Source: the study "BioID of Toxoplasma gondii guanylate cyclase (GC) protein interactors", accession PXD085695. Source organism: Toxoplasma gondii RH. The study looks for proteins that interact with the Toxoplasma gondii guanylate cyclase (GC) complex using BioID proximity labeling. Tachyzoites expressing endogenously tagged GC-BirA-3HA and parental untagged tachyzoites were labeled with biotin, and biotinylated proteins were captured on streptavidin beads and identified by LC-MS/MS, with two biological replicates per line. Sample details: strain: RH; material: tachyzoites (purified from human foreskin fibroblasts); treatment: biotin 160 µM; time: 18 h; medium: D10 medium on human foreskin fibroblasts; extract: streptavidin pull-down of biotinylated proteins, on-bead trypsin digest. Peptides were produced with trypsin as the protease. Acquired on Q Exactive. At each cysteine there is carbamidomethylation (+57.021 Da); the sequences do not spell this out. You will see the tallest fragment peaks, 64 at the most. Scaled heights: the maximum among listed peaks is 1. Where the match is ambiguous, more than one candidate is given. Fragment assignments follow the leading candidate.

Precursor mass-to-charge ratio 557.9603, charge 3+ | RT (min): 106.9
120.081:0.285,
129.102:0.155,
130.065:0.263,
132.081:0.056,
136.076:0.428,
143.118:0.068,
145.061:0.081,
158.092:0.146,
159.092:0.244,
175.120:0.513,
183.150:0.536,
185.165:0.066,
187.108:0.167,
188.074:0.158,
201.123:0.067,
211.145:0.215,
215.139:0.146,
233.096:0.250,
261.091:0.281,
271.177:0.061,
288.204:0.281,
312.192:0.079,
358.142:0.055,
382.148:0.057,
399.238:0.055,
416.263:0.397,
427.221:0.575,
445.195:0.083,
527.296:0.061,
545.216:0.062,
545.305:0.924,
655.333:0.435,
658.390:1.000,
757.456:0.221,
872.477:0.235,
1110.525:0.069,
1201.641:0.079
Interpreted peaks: 175.120 -> y(1) +R, 288.204 -> y(2) +L, 416.263 -> y(3) +Q, 545.305 -> y(4) +E, 658.390 -> y(5) +L, 757.456 -> y(6) +V, 872.477 -> y(7) +D, 1201.641 -> y(10) +TDL, 261.091 -> b(2) +ME, 358.142 -> b(3) +P, 158.092 -> y(1)-NH3, 271.177 -> y(2)-NH3, 399.238 -> y(3)-NH3, 527.296 -> y(4)-H2O, 233.096 -> a(2), 183.150 -> int. PI-CO, 211.145 -> int. PI, 215.139 -> int. IT, 312.192 -> int. PIT, 427.221 -> int. PITD, 445.195 -> int. TDLD, 655.333 -> int. PITDLD
Putative peptide: MEPITDLDVLEQLR - 99%
PTMs: none
Calculated monoisotopic mass: 1670.8549 Da
Mass error: +2.5 ppm
Bonds covered: 10 of 13
Protein match: Rhoptry neck protein RON3 (BN1205_064400, V4YW47)
Protein positions: 1137-1150